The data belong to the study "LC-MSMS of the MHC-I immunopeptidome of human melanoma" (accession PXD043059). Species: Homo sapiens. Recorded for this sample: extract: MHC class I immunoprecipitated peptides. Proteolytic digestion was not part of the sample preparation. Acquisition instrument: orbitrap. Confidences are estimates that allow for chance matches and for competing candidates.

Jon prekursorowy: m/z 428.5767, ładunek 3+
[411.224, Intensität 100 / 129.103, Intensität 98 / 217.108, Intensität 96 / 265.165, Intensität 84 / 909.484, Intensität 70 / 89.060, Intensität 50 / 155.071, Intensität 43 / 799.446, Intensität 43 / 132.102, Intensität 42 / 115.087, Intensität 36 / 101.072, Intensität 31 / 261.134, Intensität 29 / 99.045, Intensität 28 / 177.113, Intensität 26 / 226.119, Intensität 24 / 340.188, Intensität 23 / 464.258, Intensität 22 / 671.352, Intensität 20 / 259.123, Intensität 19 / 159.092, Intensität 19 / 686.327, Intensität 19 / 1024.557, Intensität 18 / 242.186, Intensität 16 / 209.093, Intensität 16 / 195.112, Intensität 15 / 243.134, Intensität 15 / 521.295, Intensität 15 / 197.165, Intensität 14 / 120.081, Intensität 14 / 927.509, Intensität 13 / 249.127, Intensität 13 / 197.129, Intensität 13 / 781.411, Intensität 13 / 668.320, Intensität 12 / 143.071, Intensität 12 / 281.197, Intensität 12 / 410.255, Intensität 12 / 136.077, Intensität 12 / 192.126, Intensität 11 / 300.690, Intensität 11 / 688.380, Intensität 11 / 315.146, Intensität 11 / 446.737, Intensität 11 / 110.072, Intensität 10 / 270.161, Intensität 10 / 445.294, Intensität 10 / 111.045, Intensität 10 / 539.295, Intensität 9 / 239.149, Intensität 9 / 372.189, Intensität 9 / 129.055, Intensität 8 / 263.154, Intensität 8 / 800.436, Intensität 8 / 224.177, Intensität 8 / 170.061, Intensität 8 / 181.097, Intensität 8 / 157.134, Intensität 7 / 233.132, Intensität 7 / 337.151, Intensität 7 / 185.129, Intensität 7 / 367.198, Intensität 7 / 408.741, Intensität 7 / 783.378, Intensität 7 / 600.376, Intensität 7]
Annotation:
mz,ion
132.102,y1 +L
242.186,b2 +KI
671.352,b5 +WQD
799.446,b6 +K
927.509,b7 +Q
464.258,b7^2
1024.557,b8 +P
243.134,y2-NH3
340.188,y3-NH3
224.177,b2-H2O
410.255,b3-H2O
539.295,b4-NH3
372.189,int(QDK)
101.072,immonium Q
159.092,immonium W
Call: KIWQDKQPQL (near certain, 99%)
PTMs: none; Monoisotopic mass: 1282.7034 Da; Matched intensity: 22%; Order not shown by the fragments: K1-I2, W3-D5